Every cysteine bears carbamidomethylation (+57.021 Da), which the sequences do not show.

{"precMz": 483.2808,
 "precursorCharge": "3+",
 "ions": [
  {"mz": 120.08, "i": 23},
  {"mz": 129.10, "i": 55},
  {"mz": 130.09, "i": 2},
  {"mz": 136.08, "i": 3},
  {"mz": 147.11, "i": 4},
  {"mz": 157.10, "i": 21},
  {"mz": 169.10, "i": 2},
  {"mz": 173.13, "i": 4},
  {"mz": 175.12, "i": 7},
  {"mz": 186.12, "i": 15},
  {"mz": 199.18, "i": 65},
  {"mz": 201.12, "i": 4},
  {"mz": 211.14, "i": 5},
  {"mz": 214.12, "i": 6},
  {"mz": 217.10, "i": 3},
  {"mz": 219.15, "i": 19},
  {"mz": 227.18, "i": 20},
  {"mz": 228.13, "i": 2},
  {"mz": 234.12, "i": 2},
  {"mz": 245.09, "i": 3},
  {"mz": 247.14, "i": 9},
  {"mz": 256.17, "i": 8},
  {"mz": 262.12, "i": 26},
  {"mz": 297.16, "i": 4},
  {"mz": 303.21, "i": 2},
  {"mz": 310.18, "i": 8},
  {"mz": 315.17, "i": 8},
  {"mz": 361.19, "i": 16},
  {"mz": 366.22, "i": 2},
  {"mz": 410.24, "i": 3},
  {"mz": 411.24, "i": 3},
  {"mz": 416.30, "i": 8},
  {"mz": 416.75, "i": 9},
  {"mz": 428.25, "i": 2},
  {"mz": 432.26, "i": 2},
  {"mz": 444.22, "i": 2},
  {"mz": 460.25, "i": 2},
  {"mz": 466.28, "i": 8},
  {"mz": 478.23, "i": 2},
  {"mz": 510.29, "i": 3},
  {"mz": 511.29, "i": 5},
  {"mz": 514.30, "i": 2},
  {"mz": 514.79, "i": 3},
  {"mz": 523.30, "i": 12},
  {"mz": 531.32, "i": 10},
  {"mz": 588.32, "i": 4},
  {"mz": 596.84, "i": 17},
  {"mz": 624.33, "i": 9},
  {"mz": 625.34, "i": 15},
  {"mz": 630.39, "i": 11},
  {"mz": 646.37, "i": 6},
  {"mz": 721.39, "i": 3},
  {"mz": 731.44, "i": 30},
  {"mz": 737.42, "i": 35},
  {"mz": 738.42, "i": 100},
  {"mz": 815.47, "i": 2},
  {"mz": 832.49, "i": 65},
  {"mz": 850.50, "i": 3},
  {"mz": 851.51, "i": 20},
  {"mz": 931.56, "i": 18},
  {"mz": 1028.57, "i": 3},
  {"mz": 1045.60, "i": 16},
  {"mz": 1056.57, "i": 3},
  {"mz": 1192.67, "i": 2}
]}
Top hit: GVVFNVTTVDLKR [very strong, 99%]
Precursor error: +0.8 ppm
Bond coverage: 11 of 12
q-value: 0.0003
Measured neutral mass: 1446.821 Da
Ions assigned:
120.08: Imm-F
129.10: a(2)
157.10: b(2)
173.13: internal-VT-CO
175.12: y(1)
186.12: internal-NV-CO
201.12: internal-VT
214.12: internal-NV
219.15: internal-VF-CO
234.12: internal-FN-CO
247.14: internal-VF
256.17: b(3)
262.12: internal-FN
297.16: internal-NVT-H2O
303.21: y(2)
315.17: internal-NVT
361.19: internal-VFN
366.22: y(6)++
416.30: y(3)
416.75: y(7)++
460.25: internal-VVFN
466.28: y(8)++
514.30: y(4)-NH3
514.79: y(9)-NH3++
523.30: y(9)++
531.32: y(4)
588.32: y(10)-NH3++
596.84: y(10)++
630.39: y(5)
646.37: y(11)++
731.44: y(6)
815.47: y(7)-NH3
832.49: y(7)
931.56: y(8)
1028.57: y(9)-NH3
1045.60: y(9)
1192.67: y(10)

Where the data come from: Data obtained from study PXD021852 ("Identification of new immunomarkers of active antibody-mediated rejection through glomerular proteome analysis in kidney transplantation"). The specimen is from Homo sapiens. Sample conditions: material: laser-microdissected glomeruli from FFPE kidney allograft biopsy. Digestion: trypsin. MS instrument: Orbitrap Fusion Lumos.